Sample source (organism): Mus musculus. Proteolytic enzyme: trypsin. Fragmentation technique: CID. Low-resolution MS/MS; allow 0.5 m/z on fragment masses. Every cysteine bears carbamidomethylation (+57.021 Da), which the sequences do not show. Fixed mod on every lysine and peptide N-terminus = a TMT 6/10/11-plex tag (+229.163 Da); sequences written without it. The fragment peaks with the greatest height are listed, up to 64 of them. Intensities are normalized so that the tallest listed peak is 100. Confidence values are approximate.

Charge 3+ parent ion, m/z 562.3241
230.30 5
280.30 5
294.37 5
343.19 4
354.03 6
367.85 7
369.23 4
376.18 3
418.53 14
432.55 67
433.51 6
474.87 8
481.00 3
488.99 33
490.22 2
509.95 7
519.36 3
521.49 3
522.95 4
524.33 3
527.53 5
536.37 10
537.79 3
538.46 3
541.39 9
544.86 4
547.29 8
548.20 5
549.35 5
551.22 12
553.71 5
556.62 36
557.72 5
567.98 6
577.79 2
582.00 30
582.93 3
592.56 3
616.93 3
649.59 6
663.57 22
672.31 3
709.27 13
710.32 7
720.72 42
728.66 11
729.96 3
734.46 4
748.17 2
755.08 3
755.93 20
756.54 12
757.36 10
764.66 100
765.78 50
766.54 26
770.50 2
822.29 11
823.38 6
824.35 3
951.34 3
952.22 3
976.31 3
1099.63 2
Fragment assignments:
  709.27 y5
  822.29 y6 +I
  951.34 y7 +E
  734.46 b2 +KF
  432.55 b3++ +E
  488.99 b4++ +I
  582.00 b5++ +W
  663.57 b6++ +Y
  720.72 b7++ +N
  755.93 b8++ +A
  343.19 y3-NH3
  556.62 precursor-H2O+++
  710.32 y5 isotope
  823.38 y6 isotope
Proposed peptide: KFEIWYNAR
Confidence in the match: firm, 99%
PTMs: only the fixed ones | Chemical formula: C75[13C]8H123N17[15N]2O18 | Matched intensity: 42% | Bond coverage: 7 of 8 | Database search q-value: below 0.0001 | Protein match: Guanine nucleotide exchange factor DBS (Mcf2l, Q64096) | Species: Mus musculus | Residues whose order the peaks leave open: K1-F2